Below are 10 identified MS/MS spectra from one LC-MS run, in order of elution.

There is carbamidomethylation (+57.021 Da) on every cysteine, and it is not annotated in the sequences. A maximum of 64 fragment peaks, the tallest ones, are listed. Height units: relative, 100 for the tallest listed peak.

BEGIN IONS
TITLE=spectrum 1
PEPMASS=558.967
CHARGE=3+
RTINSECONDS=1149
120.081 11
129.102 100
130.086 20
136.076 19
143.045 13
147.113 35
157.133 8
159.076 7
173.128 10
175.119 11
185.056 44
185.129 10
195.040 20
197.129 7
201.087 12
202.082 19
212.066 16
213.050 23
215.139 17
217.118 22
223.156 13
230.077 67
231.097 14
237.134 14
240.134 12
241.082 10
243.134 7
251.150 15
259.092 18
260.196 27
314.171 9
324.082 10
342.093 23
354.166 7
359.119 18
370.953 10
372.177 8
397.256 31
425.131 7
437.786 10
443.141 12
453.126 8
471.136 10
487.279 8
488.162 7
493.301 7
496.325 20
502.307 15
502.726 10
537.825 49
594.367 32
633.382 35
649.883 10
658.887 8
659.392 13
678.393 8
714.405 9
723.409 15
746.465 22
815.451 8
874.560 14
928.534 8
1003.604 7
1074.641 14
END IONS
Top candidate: DNEEIAEKIHVHIK
Certainty: 0.99
Theoretical neutral mass: 1673.8737 Da; Matched intensity: 76%; Measured neutral mass: 1673.879 Da
Peak labels:
- y_1, 147.11
- y_2, 260.20
- y_3, 397.26
- y_4, 496.33
- y_5, 633.38
- y_6, 746.47
- y_7, 874.56
- y_7++, 437.79
- y_8, 1003.60
- y_8++, 502.31
- y_9, 1074.64
- y_9++, 537.83
- y_10++, 594.37
- y_11++, 658.89
- y_12++, 723.41
- b_2, 230.08
- b_3, 359.12
- b_4, 488.16
- y_1-H2O, 129.10
- y_1-NH3, 130.09
- y_8-H2O++, 493.30
- y_11-H2O++, 649.88
- y_12-H2O++, 714.41
- b_2-H2O, 212.07
- b_2-NH3, 213.05
- b_3-NH3, 342.09
- b_4-NH3, 471.14
- a_2, 202.08
- IA-CO internal, 157.13
- IA internal, 185.13
- AE internal, 201.09
- EI-CO internal, 215.14
- IH-CO internal, 223.16
- EE-CO internal, 231.10
- HV internal, 237.13
- EE-H2O internal, 241.08
- EI internal, 243.13
- IH internal, 251.15
- EE internal, 259.09
- EIA internal, 314.17
- EEI-H2O internal, 354.17
- EEI internal, 372.18
- IHVH internal, 487.28

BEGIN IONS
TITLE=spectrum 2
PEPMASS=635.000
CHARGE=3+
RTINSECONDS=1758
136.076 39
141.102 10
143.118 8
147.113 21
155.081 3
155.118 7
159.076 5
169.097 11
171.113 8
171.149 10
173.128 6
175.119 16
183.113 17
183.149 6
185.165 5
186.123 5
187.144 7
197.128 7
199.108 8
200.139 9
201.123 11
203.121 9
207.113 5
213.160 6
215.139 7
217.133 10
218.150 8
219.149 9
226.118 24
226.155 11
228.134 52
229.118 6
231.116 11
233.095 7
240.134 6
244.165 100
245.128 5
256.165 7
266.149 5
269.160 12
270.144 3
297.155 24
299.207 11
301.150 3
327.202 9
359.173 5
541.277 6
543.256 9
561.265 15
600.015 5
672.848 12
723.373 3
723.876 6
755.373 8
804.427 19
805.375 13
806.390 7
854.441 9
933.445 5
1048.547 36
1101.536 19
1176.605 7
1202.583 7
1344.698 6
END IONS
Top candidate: AGVVMTPAGAPFPYGKDPK
Certainty: 0.99
Theoretical neutral mass: 1901.9710 Da; Matched intensity: 66%; Measured neutral mass: 1901.978 Da
Peak labels:
- y_1, 147.11
- y_2, 244.17
- y_7, 804.43
- y_9, 1048.55
- y_11, 1176.61
- y_13, 1344.70
- y_13++, 672.85
- y_14++, 723.37
- b_3, 228.13
- b_4, 327.20
- y_2-H2O, 226.16
- b_6-H2O, 541.28
- a_3, 200.14
- a_4, 299.21
- PA-CO internal, 141.10
- PA internal, 169.10
- TP-CO internal, 171.11
- GK internal, 186.12
- TP internal, 199.11
- VM-CO internal, 203.12
- PF-CO internal, 217.13
- PAG internal, 226.12
- VM internal, 231.12
- MT internal, 233.10
- PF internal, 245.13
- GVV internal, 256.17
- TPA internal, 270.14
- PAGA internal, 297.16
- GKD internal, 301.15
- PYGKD internal, 561.27
- immonium Y, 136.08
- y_14++ M+1, 723.88

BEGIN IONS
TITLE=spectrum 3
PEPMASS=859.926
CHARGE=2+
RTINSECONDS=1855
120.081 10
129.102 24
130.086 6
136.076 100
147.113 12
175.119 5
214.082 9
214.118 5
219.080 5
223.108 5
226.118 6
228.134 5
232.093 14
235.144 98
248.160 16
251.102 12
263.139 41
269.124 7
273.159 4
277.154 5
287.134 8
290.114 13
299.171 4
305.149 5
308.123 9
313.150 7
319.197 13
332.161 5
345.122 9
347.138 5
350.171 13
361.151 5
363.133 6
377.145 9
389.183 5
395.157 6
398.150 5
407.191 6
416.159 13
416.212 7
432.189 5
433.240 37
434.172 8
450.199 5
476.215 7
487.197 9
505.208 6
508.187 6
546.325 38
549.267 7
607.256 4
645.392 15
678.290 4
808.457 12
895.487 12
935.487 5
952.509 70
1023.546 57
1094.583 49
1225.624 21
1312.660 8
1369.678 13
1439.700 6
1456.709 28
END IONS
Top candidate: VYSGSMAAGSYVLNATK
Certainty: 0.99
Theoretical neutral mass: 1717.8345 Da; Matched intensity: 86%; Measured neutral mass: 1717.837 Da
Peak labels:
- y_1, 147.11
- y_2, 248.16
- y_3, 319.20
- y_4, 433.24
- y_5, 546.33
- y_6, 645.39
- y_7, 808.46
- y_8, 895.49
- y_9, 952.51
- y_10, 1023.55
- y_11, 1094.58
- y_12, 1225.62
- y_13, 1312.66
- y_14, 1369.68
- y_15, 1456.71
- b_2, 263.14
- b_3, 350.17
- b_4, 407.19
- y_1-H2O, 129.10
- y_1-NH3, 130.09
- y_4-NH3, 416.21
- y_9-NH3, 935.49
- b_3-H2O, 332.16
- b_4-H2O, 389.18
- b_5-H2O, 476.22
- b_6-H2O, 607.26
- b_7-H2O, 678.29
- a_2, 235.14
- SGS-H2O internal, 214.08
- SM internal, 219.08
- YS-CO internal, 223.11
- LN internal, 228.13
- SGS internal, 232.09
- YS internal, 251.10
- NAT-H2O internal, 269.12
- NAT internal, 287.13
- YSG-H2O internal, 290.11
- LNA internal, 299.17
- YSG internal, 308.12
- GSMA internal, 347.14
- SMAA internal, 361.15
- SGSM internal, 363.13
- YSGS internal, 395.16
- immonium Y, 136.08

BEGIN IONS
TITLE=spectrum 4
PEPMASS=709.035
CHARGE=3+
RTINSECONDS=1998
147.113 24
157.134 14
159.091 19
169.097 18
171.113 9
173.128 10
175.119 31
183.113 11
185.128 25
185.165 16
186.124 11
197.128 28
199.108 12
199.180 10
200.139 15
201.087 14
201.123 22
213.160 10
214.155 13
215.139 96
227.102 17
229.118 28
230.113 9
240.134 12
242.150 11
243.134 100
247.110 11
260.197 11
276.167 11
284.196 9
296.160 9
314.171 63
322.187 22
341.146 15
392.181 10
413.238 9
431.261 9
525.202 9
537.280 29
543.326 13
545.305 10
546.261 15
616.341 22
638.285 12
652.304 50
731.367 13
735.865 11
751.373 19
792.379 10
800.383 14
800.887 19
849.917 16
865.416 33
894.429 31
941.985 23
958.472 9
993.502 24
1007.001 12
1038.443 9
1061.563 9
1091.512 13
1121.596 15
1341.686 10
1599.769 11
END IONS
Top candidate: IEALVEEGYKVYDANGNLK
Certainty: 0.99
Theoretical neutral mass: 2124.0739 Da; Matched intensity: 55%; Measured neutral mass: 2124.083 Da
Peak labels:
- y_1, 147.11
- y_2, 260.20
- y_4, 431.26
- y_5, 545.31
- y_6, 616.34
- y_7, 731.37
- y_8, 894.43
- y_9, 993.50
- y_10, 1121.60
- y_12, 1341.69
- y_13++, 735.87
- y_14, 1599.77
- y_14++, 800.38
- y_15++, 849.92
- y_17++, 941.99
- b_2, 243.13
- b_3, 314.17
- b_3-H2O, 296.16
- a_2, 215.14
- AL-CO internal, 157.13
- AL internal, 185.13
- LV-CO internal, 185.17
- EA internal, 201.09
- VE-CO internal, 201.12
- LV internal, 213.16
- VE internal, 229.12
- ALV internal, 284.20
- EALV internal, 413.24
- y_14++ M+1, 800.89

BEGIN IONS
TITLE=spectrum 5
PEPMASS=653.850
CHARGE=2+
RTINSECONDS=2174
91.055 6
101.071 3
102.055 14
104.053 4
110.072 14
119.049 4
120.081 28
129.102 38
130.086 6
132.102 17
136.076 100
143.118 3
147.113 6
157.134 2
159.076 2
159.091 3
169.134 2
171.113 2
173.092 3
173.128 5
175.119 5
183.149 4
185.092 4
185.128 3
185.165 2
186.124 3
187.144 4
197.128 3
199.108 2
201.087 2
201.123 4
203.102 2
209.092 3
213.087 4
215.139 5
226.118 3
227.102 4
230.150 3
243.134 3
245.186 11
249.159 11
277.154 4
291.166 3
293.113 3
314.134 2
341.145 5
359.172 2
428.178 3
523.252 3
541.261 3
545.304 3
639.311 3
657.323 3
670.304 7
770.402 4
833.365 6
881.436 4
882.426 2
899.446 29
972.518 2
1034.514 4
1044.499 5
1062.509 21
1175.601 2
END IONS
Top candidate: KTPENSIEYII
Certainty: 0.99
Theoretical neutral mass: 1305.6816 Da; Matched intensity: 61%; Measured neutral mass: 1305.685 Da
Peak labels:
- y_1, 132.10
- y_2, 245.19
- b_2, 230.15
- b_6, 657.32
- b_7, 770.40
- b_8, 899.45
- b_9, 1062.51
- b_10, 1175.60
- b_6-H2O, 639.31
- b_8-H2O, 881.44
- b_8-NH3, 882.43
- b_9-H2O, 1044.50
- a_9, 1034.51
- TP-CO internal, 171.11
- SI-CO internal, 173.13
- TP internal, 199.11
- SI internal, 201.12
- PE-H2O internal, 209.09
- IE-CO internal, 215.14
- PE internal, 227.10
- IE internal, 243.13
- YI-CO internal, 249.16
- YI internal, 277.15
- EY internal, 293.11
- PEN internal, 341.15
- PENS internal, 428.18
- PENSI internal, 541.26
- PENSIE internal, 670.30
- immonium E, 102.06
- immonium Y, 136.08

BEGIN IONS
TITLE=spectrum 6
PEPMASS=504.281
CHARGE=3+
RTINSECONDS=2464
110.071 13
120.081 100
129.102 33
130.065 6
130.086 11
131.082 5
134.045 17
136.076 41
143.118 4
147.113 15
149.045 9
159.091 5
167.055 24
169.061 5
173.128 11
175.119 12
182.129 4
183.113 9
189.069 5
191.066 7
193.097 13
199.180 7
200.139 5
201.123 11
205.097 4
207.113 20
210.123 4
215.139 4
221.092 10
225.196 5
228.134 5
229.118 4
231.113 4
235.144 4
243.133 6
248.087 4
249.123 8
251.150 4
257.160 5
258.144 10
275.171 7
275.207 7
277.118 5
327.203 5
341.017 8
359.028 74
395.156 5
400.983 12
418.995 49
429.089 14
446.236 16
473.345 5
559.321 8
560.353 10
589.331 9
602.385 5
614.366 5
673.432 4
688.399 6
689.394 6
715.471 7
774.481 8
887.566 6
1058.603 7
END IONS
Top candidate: QVVFTFTVNSIQK
Certainty: 0.99
Theoretical neutral mass: 1509.8191 Da; Matched intensity: 28%; Measured neutral mass: 1509.821 Da
Peak labels:
- y_1, 147.11
- y_2, 275.17
- y_5, 589.33
- y_6, 688.40
- b_2, 228.13
- b_3, 327.20
- y_1-H2O, 129.10
- y_1-NH3, 130.09
- y_2-H2O, 257.16
- y_2-NH3, 258.14
- b_2-H2O, 210.12
- a_2, 200.14
- immonium F, 120.08
Likely co-fragmented peptide: EGASFEELEHLTLGSLRK, 4+, precursor 504.77. Ions: y_5 560.35, y_6 673.43, y_7 774.48, y_8 887.57

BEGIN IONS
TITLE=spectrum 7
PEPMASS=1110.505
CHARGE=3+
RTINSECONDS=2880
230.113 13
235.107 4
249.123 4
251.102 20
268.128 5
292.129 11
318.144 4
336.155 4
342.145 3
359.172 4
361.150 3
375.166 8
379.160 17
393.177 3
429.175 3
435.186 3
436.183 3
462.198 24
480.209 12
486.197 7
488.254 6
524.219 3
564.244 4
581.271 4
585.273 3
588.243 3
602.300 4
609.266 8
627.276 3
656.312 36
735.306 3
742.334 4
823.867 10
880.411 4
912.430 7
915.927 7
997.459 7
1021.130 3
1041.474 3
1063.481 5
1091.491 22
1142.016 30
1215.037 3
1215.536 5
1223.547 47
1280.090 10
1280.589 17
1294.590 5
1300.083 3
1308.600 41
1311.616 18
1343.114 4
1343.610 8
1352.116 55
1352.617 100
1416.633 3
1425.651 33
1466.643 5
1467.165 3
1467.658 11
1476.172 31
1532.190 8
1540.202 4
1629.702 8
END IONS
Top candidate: SYQTFSGLYTGMYAIYGDNREFYNGQQR
Certainty: 0.99
Theoretical neutral mass: 3328.4884 Da; Matched intensity: 92%; Measured neutral mass: 3328.493 Da
Peak labels:
- y_4, 488.25
- y_5, 602.30
- y_7, 912.43
- y_8, 1041.47
- y_10, 1311.62
- y_10++, 656.31
- y_12++, 742.33
- y_13++, 823.87
- y_14++, 880.41
- y_15++, 915.93
- y_16++, 997.46
- y_18++, 1091.49
- y_19++, 1142.02
- y_20++, 1223.55
- y_21++, 1280.09
- y_22++, 1308.60
- y_23++, 1352.12
- y_24++, 1425.65
- y_25++, 1476.17
- y_26++, 1540.20
- b_2, 251.10
- b_3, 379.16
- b_4, 480.21
- b_5, 627.28
- y_5-NH3, 585.27
- y_10-NH3, 1294.59
- y_12-NH3, 1466.64
- y_13-NH3, 1629.70
- y_20-NH3++, 1215.04
- y_22-NH3++, 1300.08
- y_23-H2O++, 1343.11
- y_23-NH3++, 1343.61
- y_24-H2O++, 1416.63
- y_25-H2O++, 1467.17
- y_25-NH3++, 1467.66
- b_3-H2O, 361.15
- b_4-H2O, 462.20
- b_5-H2O, 609.27
- QT internal, 230.11
- FS internal, 235.11
- TF internal, 249.12
- YQ internal, 292.13
- TFS-H2O internal, 318.14
- TFS internal, 336.16
- YQT-H2O internal, 375.17
- YQT internal, 393.18
- y_20-NH3++ M+1, 1215.54
- y_21++ M+1, 1280.59
- y_23++ M+1, 1352.62

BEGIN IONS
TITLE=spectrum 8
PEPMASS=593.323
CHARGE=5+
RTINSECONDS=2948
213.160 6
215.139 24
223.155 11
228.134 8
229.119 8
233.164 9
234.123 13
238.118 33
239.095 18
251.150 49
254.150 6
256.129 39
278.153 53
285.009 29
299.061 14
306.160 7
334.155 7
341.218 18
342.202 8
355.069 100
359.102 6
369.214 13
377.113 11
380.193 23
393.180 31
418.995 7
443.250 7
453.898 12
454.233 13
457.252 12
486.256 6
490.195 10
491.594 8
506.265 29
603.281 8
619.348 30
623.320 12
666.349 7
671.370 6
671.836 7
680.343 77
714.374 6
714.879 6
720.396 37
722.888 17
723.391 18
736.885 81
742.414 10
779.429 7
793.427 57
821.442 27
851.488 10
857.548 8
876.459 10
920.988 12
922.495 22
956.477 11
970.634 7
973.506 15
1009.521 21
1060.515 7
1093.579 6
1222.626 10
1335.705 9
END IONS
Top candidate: LHESKDLVHWNLLPSALSTTTLLDMK
Certainty: 0.99
Theoretical neutral mass: 2961.5634 Da; Matched intensity: 65%; Measured neutral mass: 2961.579 Da
Peak labels:
- y_2, 278.15
- y_3, 393.18
- y_4, 506.27
- y_5, 619.35
- y_6, 720.40
- y_7, 821.44
- y_9, 1009.52
- b_2, 251.15
- b_3, 380.19
- b_8, 922.50
- b_10++, 623.32
- b_11++, 680.34
- b_11+++, 453.90
- b_12++, 736.89
- b_12+++, 491.59
- b_13++, 793.43
- b_16++, 920.99
- b_11-NH3++, 671.84
- b_15-H2O++, 876.46
- a_2, 223.16
- LV internal, 213.16
- TL internal, 215.14
- NL internal, 228.13
- DL internal, 229.12
- PSA-H2O internal, 238.12
- PSA internal, 256.13
- NLL internal, 341.22
- LLD internal, 342.20
- LPSA internal, 369.21
- TLLD internal, 443.25
- b_11+++ M+1, 454.23

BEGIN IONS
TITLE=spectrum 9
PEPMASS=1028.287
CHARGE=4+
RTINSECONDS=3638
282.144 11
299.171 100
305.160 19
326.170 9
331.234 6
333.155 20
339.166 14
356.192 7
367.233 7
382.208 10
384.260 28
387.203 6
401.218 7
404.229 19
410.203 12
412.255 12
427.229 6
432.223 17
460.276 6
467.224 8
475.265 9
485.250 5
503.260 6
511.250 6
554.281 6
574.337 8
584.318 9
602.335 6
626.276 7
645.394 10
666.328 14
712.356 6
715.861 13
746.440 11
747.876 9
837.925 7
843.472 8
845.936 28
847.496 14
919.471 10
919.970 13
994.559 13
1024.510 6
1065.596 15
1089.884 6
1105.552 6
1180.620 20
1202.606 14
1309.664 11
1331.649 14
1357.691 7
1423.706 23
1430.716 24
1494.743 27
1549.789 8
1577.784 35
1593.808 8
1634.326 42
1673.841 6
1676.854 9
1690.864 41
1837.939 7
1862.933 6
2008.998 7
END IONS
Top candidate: IQGIGAGFVPEVLDTRIYDEVFPVANEDAFTTGKELAK
Certainty: 0.90
Theoretical neutral mass: 4109.0997 Da; Matched intensity: 64%; Measured neutral mass: 4109.119 Da
Peak labels:
- y_3, 331.23
- y_4, 460.28
- y_6, 645.39
- y_7, 746.44
- y_9, 994.56
- y_10, 1065.60
- y_11, 1180.62
- y_12, 1309.66
- y_13, 1423.71
- y_13++, 712.36
- y_14, 1494.74
- y_14++, 747.88
- y_15, 1593.81
- y_16, 1690.86
- y_16++, 845.94
- y_17, 1837.94
- y_17++, 919.47
- y_24++, 1357.69
- y_29++, 1634.33
- y_29+++, 1089.88
- b_3, 299.17
- b_4, 412.26
- b_9, 843.47
- y_16-NH3, 1673.84
- b_3-NH3, 282.14
- b_29-H2O++, 1549.79
- a_4, 384.26
- VPE internal, 326.17
- GAGF internal, 333.16
- QGIG internal, 356.19
- PVAN internal, 382.21
- GFVP internal, 401.22
- PVANE internal, 511.25
- PEVLD internal, 554.28
- PVANED internal, 626.28
- y_17++ M+1, 919.97

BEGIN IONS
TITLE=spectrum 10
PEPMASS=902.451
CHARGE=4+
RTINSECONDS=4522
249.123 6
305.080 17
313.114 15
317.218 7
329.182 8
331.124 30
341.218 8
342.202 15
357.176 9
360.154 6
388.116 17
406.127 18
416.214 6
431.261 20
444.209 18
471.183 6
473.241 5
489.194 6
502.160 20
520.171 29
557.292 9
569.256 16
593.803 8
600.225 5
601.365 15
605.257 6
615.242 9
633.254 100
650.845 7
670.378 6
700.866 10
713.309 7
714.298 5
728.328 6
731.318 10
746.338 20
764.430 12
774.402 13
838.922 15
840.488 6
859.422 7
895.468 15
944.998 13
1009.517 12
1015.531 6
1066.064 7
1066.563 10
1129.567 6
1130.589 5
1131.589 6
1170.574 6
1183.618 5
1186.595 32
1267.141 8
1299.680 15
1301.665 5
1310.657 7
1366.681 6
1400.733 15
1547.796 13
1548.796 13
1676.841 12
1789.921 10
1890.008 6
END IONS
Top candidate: (ac)-M(ox)DTNILLESGTNELEVLEFTLGNNHYGINVAK
Certainty: 0.99
Theoretical neutral mass: 3605.7559 Da; Matched intensity: 84%; Measured neutral mass: 3605.775 Da
Peak labels:
- y_3, 317.22
- y_4, 431.26
- y_6, 601.37
- y_7, 764.43
- y_9, 1015.53
- y_10, 1129.57
- y_11, 1186.60
- y_11++, 593.80
- y_12, 1299.68
- y_13, 1400.73
- y_13++, 700.87
- y_14, 1547.80
- y_14++, 774.40
- y_15, 1676.84
- y_15++, 838.92
- y_16, 1789.92
- y_16++, 895.47
- y_17++, 945.00
- y_18++, 1009.52
- y_19++, 1066.06
- y_20++, 1130.59
- b_2, 305.08
- b_3, 406.13
- b_4, 520.17
- b_5, 633.25
- b_6, 746.34
- b_7, 859.42
- b_3-H2O, 388.12
- b_4-H2O, 502.16
- b_5-CH4SO, 569.26
- b_5-H2O, 615.24
- b_6-H2O, 728.33
- a_5, 605.26
- FT internal, 249.12
- DTN-H2O internal, 313.11
- TNI internal, 329.18
- DTN internal, 331.12
- NIL internal, 341.22
- LEV internal, 342.20
- NEL internal, 357.18
- SGTN internal, 360.15
- DTNI internal, 444.21
- y_19++ M+1, 1066.56
- y_14 M+1, 1548.80

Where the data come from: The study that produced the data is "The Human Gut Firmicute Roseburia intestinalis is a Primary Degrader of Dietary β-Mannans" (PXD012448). The sample material stems from Roseburia intestinalis L1-82. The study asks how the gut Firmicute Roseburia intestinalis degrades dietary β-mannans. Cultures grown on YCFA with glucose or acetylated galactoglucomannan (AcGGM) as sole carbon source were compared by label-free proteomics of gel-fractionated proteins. Conditions of this sample: strain: L1-82; genome: PRJNA30005; medium: YCFA with 0.5% glucose; time: mid-exponential phase. Digestion protease: trypsin. Acquired on Q Exactive with HCD.